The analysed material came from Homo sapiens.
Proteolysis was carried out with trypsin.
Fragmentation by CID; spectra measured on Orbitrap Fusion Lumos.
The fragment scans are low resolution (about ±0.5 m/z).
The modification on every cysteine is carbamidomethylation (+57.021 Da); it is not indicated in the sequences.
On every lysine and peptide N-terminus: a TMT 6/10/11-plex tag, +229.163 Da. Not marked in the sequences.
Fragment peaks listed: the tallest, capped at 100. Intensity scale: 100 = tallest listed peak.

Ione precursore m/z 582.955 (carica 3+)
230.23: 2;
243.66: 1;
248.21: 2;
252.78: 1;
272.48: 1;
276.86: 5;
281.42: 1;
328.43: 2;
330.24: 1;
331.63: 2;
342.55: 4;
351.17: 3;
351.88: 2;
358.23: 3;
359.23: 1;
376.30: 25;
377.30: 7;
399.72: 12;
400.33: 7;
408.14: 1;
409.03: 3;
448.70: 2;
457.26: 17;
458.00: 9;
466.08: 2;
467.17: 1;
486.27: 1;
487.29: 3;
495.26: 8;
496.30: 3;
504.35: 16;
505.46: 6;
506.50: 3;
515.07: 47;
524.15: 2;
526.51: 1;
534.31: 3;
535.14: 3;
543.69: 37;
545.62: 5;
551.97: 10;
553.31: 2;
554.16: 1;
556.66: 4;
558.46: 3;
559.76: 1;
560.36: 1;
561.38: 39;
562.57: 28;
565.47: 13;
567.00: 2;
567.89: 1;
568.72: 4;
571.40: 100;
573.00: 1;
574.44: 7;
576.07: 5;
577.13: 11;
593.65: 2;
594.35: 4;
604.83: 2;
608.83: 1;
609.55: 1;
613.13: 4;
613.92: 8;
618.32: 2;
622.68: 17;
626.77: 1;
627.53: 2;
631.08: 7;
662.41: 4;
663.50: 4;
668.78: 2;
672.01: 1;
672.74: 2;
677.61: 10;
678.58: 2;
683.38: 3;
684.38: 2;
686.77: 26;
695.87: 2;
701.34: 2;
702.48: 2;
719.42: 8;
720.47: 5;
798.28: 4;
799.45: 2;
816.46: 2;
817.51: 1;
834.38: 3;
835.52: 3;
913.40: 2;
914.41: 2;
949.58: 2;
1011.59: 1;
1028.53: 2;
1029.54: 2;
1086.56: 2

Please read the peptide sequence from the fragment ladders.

The precursor ion at m/z 582.955 carries charge 3+, so its neutral mass is 1745.843 Da.

y ladder, read from the C-terminal end, beginning with water plus a proton (19.018):
y1 376.30: +357.28 = K(+229.16)
y2 504.35: +128.05 = Q
y3 561.38: +57.03 = G
y4 662.41: +101.03 = T
y5 719.42: +57.01 = G
y6 834.38: +114.96 = D
y7 949.58: +115.20 = D
Final y -> MH+: 797.27 = unidentified residues

b ions, from the N-terminus, starting at a proton (1.007):
b2 495.26: +494.25 = tentatively H + Q, after taking off the terminal +229.16, order unknown
b4 683.38: +188.12 = tentatively G + M, or S + T, order unknown
b5 798.28: +114.90 = D
b6 913.40: +115.12 = D
b7 1028.53: +115.13 = D

That gives <494.25><188.12>DDDGTGQK; these steps do not settle the rest.

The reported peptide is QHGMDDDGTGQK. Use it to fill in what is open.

[TMT6plex]-QH accounts for the 494.25 gap (calc. 494.280).
GM accounts for the 188.12 gap (calc. 188.062).
The whole peptide comes to 1745.841 Da, against 1745.843 measured.

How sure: 0.99
Assignments:
376.30,y1
377.30,y1 13C
399.72,b5++
457.26,b6++
487.29,y2-NH3
495.26,b2
496.30,b2 13C
504.35,y2
505.46,y2 13C
515.07,b7++
543.69,b8++
561.38,y3
577.13,prec-H2O+++
622.68,b10++
662.41,y4
677.61,b11-H2O++ or b11-NH3++
683.38,b4
719.42,y5
720.47,y5 13C
798.28,b5
799.45,b5 13C
834.38,y6
913.40,b6
949.58,y7
1028.53,b7
1029.54,b7 13C